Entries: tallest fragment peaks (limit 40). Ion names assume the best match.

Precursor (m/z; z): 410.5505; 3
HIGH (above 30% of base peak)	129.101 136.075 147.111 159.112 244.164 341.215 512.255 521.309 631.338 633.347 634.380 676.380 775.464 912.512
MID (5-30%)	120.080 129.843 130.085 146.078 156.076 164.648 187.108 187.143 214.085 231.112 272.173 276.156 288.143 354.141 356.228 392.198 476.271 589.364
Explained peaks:
- 147.111: y1 +K
- 476.271: y4 +DTI
- 589.364: y5 +L
- 676.380: y6 +S
- 775.464: y7 +V
- 912.512: y8 +H
- 129.101: y1-H2O
- 130.085: y1-NH3
- 354.141: internal SEH
Peptide matches:
1. TSEHVSLDTIK (almost certain)
Modifications: none
Chemical formula: C52H88N14O20
Theoretical neutral mass: 1228.6299 Da
Precursor mass error: -0.2 ppm
Explained intensity: 37%
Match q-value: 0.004
Protein: Complex I assembly factor TIMMDC1, mitochondrial (Timmdc1, P81928)
Neutral mass: 1228.630 Da

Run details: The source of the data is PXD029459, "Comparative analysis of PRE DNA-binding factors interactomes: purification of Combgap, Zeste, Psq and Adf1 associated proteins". Species sampled: Drosophila melanogaster. Recorded for this sample: strain: S2 cells; material: nuclear extract; extract: immunoprecipitation eluate. Peptides were generated by digestion with trypsin. Instrument of acquisition: Orbitrap Fusion Lumos.